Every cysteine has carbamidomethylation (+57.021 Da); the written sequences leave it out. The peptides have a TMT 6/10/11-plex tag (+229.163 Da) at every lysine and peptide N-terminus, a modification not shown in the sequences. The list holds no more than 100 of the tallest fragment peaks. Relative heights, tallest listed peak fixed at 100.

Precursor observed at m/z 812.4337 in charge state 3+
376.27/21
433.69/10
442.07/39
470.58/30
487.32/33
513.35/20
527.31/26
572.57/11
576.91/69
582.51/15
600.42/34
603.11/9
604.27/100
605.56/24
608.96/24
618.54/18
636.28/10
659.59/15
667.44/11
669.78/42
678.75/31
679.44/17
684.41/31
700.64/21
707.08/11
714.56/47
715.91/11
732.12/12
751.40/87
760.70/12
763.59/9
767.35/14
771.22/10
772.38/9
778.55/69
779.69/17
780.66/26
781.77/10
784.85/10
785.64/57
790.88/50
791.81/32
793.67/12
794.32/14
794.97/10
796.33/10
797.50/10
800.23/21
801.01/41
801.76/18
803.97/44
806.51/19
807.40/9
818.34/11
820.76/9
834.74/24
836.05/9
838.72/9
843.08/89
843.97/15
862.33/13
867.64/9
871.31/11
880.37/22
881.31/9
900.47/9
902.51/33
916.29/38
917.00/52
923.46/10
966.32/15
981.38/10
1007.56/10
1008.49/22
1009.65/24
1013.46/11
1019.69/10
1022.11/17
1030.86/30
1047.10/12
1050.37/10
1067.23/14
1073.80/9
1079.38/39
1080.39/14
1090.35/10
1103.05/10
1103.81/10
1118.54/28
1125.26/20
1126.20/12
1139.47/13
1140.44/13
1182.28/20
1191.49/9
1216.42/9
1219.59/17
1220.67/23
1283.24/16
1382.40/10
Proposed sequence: LTMGSVGSGVTHAQEFPMK (99%)
PTMs: only the fixed ones | Calculated mass: 2434.2754 Da | Share of listed intensity explained: 35% | Source protein: Leucine zipper putative tumor suppressor 3 (Lzts3, A2AHG0) | Protein's organism: Mus musculus | Residues the ladder does not order: T2-G4, S5-V6, G7-V10, P17-M18
Peak assignments:
| m/z | ion |
|---|---|
| 604.27 | y3+ |
| 843.08 | b15++ |
| 751.40 | y4+ |
| 778.55 | b14++ |
| 714.56 | b13++ |
| 1079.38 | y7+ |
| 916.29 | b16++ |
| 902.51 | y15++ |
| 678.75 | b12++ |
| 1030.86 | b18++ |
| 1118.54 | b10+ |
| 880.37 | y5+ |
| 1008.49 | y6+ |
| 376.27 | y1+ |
| 806.51 | parent-H2O+++ |
| 1219.59 | b11+ |
| 659.59 | y9++ |
| 1080.39 | y7+ isotope |
| 1047.10 | y18++ |
| 818.34 | b6+ |
| 881.31 | y5+ isotope |
| 1216.42 | y8+ |

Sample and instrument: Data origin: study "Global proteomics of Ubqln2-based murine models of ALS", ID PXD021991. Species listed for the study: Homo sapiens and Mus musculus. Protein cleavage by trypsin. Fragmentation: CID. Fragment tolerance: 0.5 m/z.